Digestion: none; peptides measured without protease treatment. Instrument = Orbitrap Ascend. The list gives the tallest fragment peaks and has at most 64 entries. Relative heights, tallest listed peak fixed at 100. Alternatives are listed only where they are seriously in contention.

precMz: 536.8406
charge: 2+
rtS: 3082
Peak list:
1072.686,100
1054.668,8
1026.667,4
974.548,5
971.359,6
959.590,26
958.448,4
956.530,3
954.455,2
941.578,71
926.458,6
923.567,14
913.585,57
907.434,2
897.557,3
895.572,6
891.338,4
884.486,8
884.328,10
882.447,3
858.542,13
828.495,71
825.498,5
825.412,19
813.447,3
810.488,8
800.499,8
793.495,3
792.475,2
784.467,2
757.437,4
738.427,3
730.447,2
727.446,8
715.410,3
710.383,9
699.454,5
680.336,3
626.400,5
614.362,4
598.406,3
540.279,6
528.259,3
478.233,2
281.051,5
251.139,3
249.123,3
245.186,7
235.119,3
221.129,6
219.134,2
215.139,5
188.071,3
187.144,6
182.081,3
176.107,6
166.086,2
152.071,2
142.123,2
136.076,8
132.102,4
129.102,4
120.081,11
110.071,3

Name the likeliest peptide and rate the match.
ITKRVTEIL - 99%

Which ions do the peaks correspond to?
- 132.102: y1
- 187.144: a2
- 215.139: b2
- 245.186: y2
- 598.406: b5
- 699.454: b6
- 730.447: y6
- 800.499: a7
- 810.488: b7-H2O
- 828.495: b7
- 858.542: y7
- 913.585: a8
- 923.567: b8-H2O
- 941.578: b8
- 959.590: y8